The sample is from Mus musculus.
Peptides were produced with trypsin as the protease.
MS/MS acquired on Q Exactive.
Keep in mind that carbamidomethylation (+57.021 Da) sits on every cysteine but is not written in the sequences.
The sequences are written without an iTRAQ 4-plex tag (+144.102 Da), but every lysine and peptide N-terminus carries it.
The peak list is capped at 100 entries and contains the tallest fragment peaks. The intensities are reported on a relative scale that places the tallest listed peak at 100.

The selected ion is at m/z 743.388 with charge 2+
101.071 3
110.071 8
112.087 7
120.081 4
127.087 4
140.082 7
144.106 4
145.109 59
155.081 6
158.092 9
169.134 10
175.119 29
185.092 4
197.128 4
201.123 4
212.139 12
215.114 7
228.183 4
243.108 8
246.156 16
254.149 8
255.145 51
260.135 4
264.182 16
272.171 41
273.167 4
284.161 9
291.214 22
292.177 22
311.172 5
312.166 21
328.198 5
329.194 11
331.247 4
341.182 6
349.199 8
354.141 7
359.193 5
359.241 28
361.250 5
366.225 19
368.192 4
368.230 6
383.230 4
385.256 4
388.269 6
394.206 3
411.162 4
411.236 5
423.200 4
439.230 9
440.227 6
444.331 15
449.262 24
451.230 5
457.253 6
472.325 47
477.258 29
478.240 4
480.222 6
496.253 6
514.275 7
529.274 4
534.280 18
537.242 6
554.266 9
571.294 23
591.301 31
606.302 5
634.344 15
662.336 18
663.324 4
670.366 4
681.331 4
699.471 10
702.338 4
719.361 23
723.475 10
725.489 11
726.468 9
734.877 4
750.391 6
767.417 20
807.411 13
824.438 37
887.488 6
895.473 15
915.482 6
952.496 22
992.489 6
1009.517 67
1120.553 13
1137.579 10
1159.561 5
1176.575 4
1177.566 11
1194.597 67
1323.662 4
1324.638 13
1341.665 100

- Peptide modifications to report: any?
  No, there is none to report.

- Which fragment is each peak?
  175.119: y1 +R
272.171: y2 +P
329.194: y3 +G
457.253: y4 +Q
514.275: y5 +G
571.294: y6 +G
670.366: y7 +V
767.417: y8 +P
824.438: y9 +G
895.473: y10 +A
952.496: y11 +G
1009.517: y12 +G
1137.579: y13 +Q
1194.597: y14 +G
292.177: b1 +F
349.199: b2 +G
477.258: b3 +Q
534.280: b4 +G
591.301: b5 +G
662.336: b6 +A
719.361: b7 +G
915.482: b9 +PV
158.092: y1-NH3
255.145: y2-NH3
312.166: y3-NH3
440.227: y4-NH3
554.266: y6-NH3
750.391: y8-NH3
807.411: y9-NH3
992.489: y12-NH3
1120.553: y13-NH3
1177.566: y14-NH3
702.338: b7-NH3
264.182: a1
449.262: a3
634.344: a6
887.488: a9
734.877: prec-NH3²⁺
127.087: GP-CO internal
155.081: GP internal
169.134: PV-CO internal
197.128: PV internal
243.108: GQG internal
254.149: GPV internal
311.172: GPVG internal
439.230: PVGGQ internal
496.253: PVGGQG internal
101.071: immonium Q
112.087: immonium R-NH3
120.081: immonium F
145.109: whole tag

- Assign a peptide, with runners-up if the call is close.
  FGQGGAGPVGGQGPR
Estimated probability: 99%

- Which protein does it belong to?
  Splicing factor, proline- and glutamine-rich (Sfpq, Q8VIJ6), residues 659 to 673.

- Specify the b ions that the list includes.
  b1, b2, b3, b4, b5, b6, b7 and b9.

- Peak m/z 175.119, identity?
  m/z: 175.119 | Ion: y1 | Description: the last residue (R), charge 1+